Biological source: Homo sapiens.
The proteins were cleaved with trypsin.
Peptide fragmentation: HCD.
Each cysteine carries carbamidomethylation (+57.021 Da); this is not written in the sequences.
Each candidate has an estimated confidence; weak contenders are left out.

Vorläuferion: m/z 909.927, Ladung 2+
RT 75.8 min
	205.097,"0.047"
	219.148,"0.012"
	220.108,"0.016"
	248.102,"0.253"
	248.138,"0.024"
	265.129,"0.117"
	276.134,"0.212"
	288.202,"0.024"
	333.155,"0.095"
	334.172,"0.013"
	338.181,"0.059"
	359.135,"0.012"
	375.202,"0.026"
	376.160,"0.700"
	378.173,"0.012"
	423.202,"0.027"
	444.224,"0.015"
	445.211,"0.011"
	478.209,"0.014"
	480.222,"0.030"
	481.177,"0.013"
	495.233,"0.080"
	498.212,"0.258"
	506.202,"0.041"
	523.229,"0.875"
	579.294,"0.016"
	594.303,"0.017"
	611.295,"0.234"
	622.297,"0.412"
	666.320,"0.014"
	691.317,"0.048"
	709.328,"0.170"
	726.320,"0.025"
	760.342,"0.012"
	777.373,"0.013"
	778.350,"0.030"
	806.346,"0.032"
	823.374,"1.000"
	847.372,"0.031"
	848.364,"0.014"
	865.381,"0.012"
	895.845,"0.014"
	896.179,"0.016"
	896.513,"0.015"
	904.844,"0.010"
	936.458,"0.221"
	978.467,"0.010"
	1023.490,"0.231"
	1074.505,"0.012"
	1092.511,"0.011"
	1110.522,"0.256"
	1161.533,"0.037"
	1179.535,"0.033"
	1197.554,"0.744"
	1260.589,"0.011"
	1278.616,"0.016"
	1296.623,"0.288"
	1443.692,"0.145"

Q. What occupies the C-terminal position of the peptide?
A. Arginine [R].

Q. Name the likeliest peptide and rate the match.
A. (carb)-GFQFVSSSLPDICYR - secure

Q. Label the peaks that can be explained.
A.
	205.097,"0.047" [?]
	219.148,"0.012" [?]
	220.108,"0.016" [a2]
	248.102,"0.253" [b2]
	248.138,"0.024" [internal-FQ-28]
	265.129,"0.117" [?]
	276.134,"0.212" [internal-FQ]
	288.202,"0.024" [?]
	333.155,"0.095" [?]
	334.172,"0.013" [?]
	338.181,"0.059" [y2]
	359.135,"0.012" [b3-17]
	375.202,"0.026" [internal-QFV]
	376.160,"0.700" [b3]
	378.173,"0.012" [?]
	423.202,"0.027" [internal-FQF]
	444.224,"0.015" [?]
	445.211,"0.011" [?]
	478.209,"0.014" [?]
	480.222,"0.030" [?]
	481.177,"0.013" [?]
	495.233,"0.080" [a4]
	498.212,"0.258" [y3]
	506.202,"0.041" [b4-17]
	523.229,"0.875" [b4]
	579.294,"0.016" [?]
	594.303,"0.017" [a5]
	611.295,"0.234" [y4]
	622.297,"0.412" [b5]
	666.320,"0.014" [?]
	691.317,"0.048" [b6-18]
	709.328,"0.170" [b6]
	726.320,"0.025" [y5]
	760.342,"0.012" [?]
	777.373,"0.013" [y13-18^2]
	778.350,"0.030" [b7-18]
	806.346,"0.032" [y6-17]
	823.374,"1.000" [y6]
	847.372,"0.031" [?]
	848.364,"0.014" [?]
	865.381,"0.012" [b8-18]
	895.845,"0.014" [?]
	896.179,"0.016" [?]
	896.513,"0.015" [?]
	904.844,"0.010" [?]
	936.458,"0.221" [y7]
	978.467,"0.010" [b9-18]
	1023.490,"0.231" [y8]
	1074.505,"0.012" [?]
	1092.511,"0.011" [y9-18]
	1110.522,"0.256" [y9]
	1161.533,"0.037" [?]
	1179.535,"0.033" [y10-18]
	1197.554,"0.744" [y10]
	1260.589,"0.011" [?]
	1278.616,"0.016" [y11-18]
	1296.623,"0.288" [y11]
	1443.692,"0.145" [y12]